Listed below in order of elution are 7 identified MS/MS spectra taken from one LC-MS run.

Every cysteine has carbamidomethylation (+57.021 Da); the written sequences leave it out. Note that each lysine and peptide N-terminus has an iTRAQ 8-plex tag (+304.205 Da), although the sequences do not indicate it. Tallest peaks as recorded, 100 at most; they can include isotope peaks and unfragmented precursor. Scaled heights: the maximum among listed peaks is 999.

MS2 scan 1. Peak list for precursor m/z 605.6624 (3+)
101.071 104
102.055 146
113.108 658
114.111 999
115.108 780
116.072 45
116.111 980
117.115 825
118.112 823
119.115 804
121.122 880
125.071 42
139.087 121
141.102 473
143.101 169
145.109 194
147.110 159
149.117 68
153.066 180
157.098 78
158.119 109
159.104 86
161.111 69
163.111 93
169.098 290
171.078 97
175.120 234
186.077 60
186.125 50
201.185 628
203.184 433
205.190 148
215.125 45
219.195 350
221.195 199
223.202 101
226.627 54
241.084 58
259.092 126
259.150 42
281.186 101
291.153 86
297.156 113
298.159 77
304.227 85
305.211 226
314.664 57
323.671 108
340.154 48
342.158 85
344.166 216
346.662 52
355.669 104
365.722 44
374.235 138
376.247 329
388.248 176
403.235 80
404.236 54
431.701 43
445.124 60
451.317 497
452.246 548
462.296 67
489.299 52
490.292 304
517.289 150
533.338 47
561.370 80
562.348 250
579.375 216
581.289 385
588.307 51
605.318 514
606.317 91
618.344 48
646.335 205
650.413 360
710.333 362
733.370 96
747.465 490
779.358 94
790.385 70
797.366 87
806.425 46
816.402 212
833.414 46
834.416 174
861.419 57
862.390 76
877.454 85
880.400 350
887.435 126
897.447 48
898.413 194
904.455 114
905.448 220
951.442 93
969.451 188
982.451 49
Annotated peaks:
101.07 → imm(Q)
102.06 → imm(E)
113.11 → reporter
114.11 → reporter
115.11 → reporter
116.11 → reporter
117.12 → reporter
118.11 → reporter
119.12 → reporter
121.12 → reporter
297.16 → internal PAQ
305.21 → cleaved tag
365.72 → y4-17^2
374.24 → y4^2
451.32 → y1
452.25 → b1
517.29 → b2-64
561.37 → y2-18
562.35 → y2-17
579.38 → y2
581.29 → b2
646.34 → b3-64
650.41 → y3
710.33 → b3
733.37 → b4-64
747.47 → y4
779.36 → b4-18
797.37 → b4
834.42 → b5-64
880.40 → b5-18
898.41 → b5
905.45 → b6-64
951.44 → b6-18
969.45 → b6
Best match: M[+15.9949]EESTAVPAQK
Confidence in the match: 99%
Intensity explained: 59%

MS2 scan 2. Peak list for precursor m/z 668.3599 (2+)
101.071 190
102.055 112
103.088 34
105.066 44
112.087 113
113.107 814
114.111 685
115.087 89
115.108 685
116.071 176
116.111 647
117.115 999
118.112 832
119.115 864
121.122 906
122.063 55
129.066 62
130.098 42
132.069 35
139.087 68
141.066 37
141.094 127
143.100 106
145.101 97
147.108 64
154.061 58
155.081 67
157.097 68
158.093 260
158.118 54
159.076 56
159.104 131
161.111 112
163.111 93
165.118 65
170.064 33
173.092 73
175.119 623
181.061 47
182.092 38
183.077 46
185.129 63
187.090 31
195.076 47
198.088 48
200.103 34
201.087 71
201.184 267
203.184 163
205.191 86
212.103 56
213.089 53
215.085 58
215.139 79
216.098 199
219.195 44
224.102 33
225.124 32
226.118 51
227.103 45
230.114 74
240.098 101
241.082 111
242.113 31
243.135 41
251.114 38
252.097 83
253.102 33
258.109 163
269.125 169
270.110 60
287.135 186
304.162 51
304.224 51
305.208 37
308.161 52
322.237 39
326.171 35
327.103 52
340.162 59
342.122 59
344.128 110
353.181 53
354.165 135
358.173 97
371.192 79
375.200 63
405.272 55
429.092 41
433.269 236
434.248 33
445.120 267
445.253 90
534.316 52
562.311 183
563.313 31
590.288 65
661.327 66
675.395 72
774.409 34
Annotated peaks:
101.07 → imm(Q)
102.06 → imm(E)
112.09 → imm(R-17)
113.11 → reporter
114.11 → reporter
115.11 → reporter
116.11 → reporter
117.12 → reporter
118.11 → reporter
119.12 → reporter
121.12 → reporter
158.09 → y1-17
175.12 → y1
287.14 → y2-17
304.16 → y2
305.21 → cleaved tag
358.17 → y3-17
375.20 → y3
405.27 → a1
433.27 → b1
534.32 → a2
562.31 → b2
563.31 → b2 M+1
590.29 → y5
661.33 → y6
675.40 → b3
774.41 → y7
Best match: QELASQAER
Confidence in the match: 99%
Intensity explained: 62%

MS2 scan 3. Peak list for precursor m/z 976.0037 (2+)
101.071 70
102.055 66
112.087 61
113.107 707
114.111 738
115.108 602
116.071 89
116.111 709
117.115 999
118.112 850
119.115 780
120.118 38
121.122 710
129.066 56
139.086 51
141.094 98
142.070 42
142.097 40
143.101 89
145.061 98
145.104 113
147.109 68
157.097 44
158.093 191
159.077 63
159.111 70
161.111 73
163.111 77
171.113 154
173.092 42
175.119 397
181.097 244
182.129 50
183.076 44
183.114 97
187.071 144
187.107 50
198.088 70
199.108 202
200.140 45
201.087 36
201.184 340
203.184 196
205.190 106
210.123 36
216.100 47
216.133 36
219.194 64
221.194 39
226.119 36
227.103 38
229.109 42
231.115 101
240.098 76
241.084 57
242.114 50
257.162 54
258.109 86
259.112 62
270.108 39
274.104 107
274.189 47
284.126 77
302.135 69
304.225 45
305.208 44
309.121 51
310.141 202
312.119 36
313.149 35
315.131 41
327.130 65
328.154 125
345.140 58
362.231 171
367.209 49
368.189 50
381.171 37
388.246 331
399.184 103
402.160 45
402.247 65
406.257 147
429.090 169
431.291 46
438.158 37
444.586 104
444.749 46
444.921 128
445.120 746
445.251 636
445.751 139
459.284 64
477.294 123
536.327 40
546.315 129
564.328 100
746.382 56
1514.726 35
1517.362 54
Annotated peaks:
101.07 → imm(Q)
102.06 → imm(E)
112.09 → imm(R-17)
113.11 → reporter
114.11 → reporter
115.11 → reporter
116.11 → reporter
117.12 → reporter
118.11 → reporter
119.12 → reporter
120.12 → reporter
121.12 → reporter
158.09 → y1-17
175.12 → y1
257.16 → y2-17
274.19 → y2
305.21 → cleaved tag
402.25 → y3
406.26 → b1
459.28 → b2-18
477.29 → b2
536.33 → a3
546.32 → b3-18
564.33 → b3
746.38 → y7
Best match: TASVSGAPTEASGEQVR
Confidence in the match: 99%
Intensity explained: 51%

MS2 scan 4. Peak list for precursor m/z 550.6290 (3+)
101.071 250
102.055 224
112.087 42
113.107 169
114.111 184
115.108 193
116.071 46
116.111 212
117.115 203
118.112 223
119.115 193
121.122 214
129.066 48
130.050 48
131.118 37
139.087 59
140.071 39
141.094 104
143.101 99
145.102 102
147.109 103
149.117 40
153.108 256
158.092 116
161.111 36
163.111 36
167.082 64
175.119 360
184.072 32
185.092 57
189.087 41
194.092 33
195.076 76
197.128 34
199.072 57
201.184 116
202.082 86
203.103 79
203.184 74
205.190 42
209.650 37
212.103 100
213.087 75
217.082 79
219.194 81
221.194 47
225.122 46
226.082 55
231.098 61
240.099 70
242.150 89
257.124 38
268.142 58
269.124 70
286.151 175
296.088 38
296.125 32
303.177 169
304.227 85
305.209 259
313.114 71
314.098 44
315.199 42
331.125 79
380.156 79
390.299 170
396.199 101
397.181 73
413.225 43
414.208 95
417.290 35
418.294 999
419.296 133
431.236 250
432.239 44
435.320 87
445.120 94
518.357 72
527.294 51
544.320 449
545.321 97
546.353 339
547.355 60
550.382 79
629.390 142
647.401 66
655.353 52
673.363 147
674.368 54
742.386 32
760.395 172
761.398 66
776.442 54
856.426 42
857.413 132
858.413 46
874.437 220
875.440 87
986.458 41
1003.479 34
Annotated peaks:
101.07 → imm(Q)
102.06 → imm(E)
112.09 → imm(R-17)
113.11 → reporter
114.11 → reporter
115.11 → reporter
116.11 → reporter
117.12 → reporter
118.11 → reporter
119.12 → reporter
121.12 → reporter
158.09 → y1-17
175.12 → y1
184.07 → internal NS-18
189.09 → internal SE-28
199.07 → internal SE-18
202.08 → internal NS
203.10 → internal TE-28
213.09 → internal TE-18
217.08 → internal SE
231.10 → internal TE
242.15 → internal LQ
257.12 → internal QQ
286.15 → y2-17
303.18 → y2
305.21 → cleaved tag
313.11 → internal ENS-18
331.13 → internal ENS
390.30 → a1
413.23 → y3-18
414.21 → y3-17
418.29 → b1
419.30 → b1 M+1
431.24 → y3
432.24 → y3 M+1
518.36 → a2
527.29 → y4-17
544.32 → y4
545.32 → y4 M+1
546.35 → b2
547.36 → b2 M+1
629.39 → b3-18
647.40 → b3
655.35 → y5-18
673.36 → y5
674.37 → y5 M+1
742.39 → y6-18
760.40 → y6
761.40 → y6 M+1
776.44 → b4
856.43 → y7-18
857.41 → y7-17
858.41 → y7-17 M+1
874.44 → y7
875.44 → y7 M+1
986.46 → y8-17
1003.48 → y8
Best match: LQTENSELQQR
Confidence in the match: 99%
Intensity explained: 74%

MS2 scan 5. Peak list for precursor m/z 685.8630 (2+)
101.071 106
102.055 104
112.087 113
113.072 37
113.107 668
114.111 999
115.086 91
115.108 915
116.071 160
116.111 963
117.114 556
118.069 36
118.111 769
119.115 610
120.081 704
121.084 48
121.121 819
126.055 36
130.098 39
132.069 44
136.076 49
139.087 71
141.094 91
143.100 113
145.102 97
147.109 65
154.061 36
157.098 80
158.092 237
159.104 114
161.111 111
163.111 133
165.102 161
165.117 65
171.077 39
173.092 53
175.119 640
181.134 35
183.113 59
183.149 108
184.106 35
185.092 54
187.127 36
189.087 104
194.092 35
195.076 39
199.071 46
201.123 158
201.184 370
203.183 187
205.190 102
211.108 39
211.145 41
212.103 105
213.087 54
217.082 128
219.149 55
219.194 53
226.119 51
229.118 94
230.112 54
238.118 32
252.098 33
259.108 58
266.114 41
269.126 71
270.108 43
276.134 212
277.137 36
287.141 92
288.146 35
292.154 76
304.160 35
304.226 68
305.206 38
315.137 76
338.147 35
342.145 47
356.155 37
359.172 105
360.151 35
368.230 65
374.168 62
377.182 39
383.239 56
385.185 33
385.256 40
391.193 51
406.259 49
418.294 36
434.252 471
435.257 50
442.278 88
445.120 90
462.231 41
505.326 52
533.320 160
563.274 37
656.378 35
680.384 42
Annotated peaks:
101.07 → imm(Q)
102.06 → imm(E)
112.09 → imm(R-17)
113.11 → reporter
114.11 → reporter
115.11 → reporter
116.11 → reporter
117.11 → reporter
118.11 → reporter
119.12 → reporter
121.12 → reporter
158.09 → y1-17
175.12 → y1
304.16 → y2
305.21 → cleaved tag
359.17 → internal FQT-18
374.17 → y3-17
377.18 → internal FQT
391.19 → y3
406.26 → a1
434.25 → b1
435.26 → b1 M+1
462.23 → y4
505.33 → a2
533.32 → b2
563.27 → y5
680.38 → b3
Best match: EVFQTASER
Confidence in the match: 99%
Intensity explained: 59%

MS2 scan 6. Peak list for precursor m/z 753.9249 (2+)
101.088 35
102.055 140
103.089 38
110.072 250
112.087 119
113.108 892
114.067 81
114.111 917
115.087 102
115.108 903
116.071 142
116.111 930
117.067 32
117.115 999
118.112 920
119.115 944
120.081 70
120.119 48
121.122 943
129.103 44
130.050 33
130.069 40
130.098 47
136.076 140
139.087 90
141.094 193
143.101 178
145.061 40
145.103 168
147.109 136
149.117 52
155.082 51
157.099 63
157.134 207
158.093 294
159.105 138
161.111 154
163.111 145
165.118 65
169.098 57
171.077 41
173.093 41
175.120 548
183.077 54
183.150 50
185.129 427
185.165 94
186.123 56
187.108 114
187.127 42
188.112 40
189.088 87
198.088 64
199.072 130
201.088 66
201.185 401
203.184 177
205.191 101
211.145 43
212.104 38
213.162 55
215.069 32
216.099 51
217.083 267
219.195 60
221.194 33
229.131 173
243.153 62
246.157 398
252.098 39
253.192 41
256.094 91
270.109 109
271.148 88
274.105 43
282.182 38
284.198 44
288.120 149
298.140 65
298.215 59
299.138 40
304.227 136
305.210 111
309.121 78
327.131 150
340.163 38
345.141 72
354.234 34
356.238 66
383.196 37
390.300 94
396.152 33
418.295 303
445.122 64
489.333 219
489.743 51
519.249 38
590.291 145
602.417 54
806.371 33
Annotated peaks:
102.06 → imm(E)
112.09 → imm(R-17)
113.11 → reporter
114.11 → reporter
115.11 → reporter
116.11 → reporter
117.12 → reporter
118.11 → reporter
119.12 → reporter
120.12 → reporter
121.12 → reporter
158.09 → y1-17
175.12 → y1
198.09 → internal AGS-18
216.10 → internal AGS
229.13 → y2-17
246.16 → y2
256.09 → internal GSE-18
270.11 → internal SEA-18
274.11 → internal GSE
284.20 → internal ALV
288.12 → internal SEA
305.21 → cleaved tag
345.14 → internal SEAG
390.30 → a1
418.30 → b1
489.33 → b2
519.25 → y5
590.29 → y6
602.42 → b3
806.37 → y8
Best match: IALVSEAGSEAR
Confidence in the match: 99%
Intensity explained: 63%

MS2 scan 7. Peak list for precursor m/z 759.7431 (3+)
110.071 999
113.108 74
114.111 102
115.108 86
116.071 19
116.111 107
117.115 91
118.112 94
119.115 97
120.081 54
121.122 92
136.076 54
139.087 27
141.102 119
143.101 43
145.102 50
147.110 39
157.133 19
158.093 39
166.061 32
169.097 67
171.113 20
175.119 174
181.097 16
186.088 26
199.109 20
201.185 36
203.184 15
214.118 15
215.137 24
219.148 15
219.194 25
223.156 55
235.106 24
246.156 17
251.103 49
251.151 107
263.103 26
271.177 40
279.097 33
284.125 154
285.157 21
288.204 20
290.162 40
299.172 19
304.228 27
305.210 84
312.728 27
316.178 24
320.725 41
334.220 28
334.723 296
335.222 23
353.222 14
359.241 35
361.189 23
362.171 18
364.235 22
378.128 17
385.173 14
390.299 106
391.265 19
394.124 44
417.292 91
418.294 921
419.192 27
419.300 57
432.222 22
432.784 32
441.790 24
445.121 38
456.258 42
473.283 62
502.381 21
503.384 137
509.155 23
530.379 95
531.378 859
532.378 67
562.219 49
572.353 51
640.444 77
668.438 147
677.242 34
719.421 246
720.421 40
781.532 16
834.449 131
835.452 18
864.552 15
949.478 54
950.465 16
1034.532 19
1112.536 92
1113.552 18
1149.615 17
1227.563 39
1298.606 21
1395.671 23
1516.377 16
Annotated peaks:
110.07 → imm(H)
113.11 → reporter
114.11 → reporter
115.11 → reporter
116.11 → reporter
117.12 → reporter
118.11 → reporter
119.12 → reporter
121.12 → reporter
136.08 → imm(Y)
141.10 → internal PA-28
158.09 → y1-17
169.10 → internal PA
171.11 → internal TP-28
175.12 → y1
181.10 → internal TP-18
186.09 → internal NA
199.11 → internal TP
214.12 → internal VN
215.14 → internal LT
223.16 → internal IH-28
235.11 → internal DF-28
251.10 → internal DY-28
251.15 → internal IH
263.10 → internal DF
271.18 → y2-17
279.10 → internal DY
284.13 → internal PAD
285.16 → internal VNA
288.20 → y2
299.17 → internal NAI
305.21 → cleaved tag
334.72 → b3^2
335.22 → b3^2 M+1
359.24 → y3
361.19 → internal FVN
362.17 → internal DFV
364.24 → internal IHL
378.13 → internal DDF
385.17 → internal TPAD
390.30 → a1
391.27 → b4^2
394.12 → internal DYD
418.29 → b1
419.30 → b1 M+1
432.22 → internal FVNA
432.78 → b5-18^2
441.79 → b5^2
456.26 → y4-17
473.28 → y4
503.38 → a2
509.16 → internal DYDD
531.38 → b2
532.38 → b2 M+1
562.22 → internal PADYD
572.35 → y5
640.44 → a3
668.44 → b3
677.24 → internal PADYDD
719.42 → y6
720.42 → y6 M+1
781.53 → b4
834.45 → y7
835.45 → y7 M+1
864.55 → b5-18
949.48 → y8
950.47 → y8 M+1
1112.54 → y9
1113.55 → y9 M+1
1227.56 → y10
1298.61 → y11
1395.67 → y12
Best match: LIHLTPADYDDFVNAIR
Confidence in the match: 99%
Intensity explained: 88%

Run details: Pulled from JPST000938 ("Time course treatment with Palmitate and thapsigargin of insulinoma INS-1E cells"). The sample under study is from Rattus rattus. Rat INS-1E insulinoma cells were treated with palmitate or thapsigargin over a time course (0, 4, 16, 24 h) in biological duplicate, each set labelled with iTRAQ 8-plex. The study maps the beta-cell proteome response to lipotoxicity and ER stress. Sample details: material: INS-1E insulinoma cells; strain: INS-1E. The protease here was trypsin. Spectra were recorded on LTQ Orbitrap Velos using HCD fragmentation.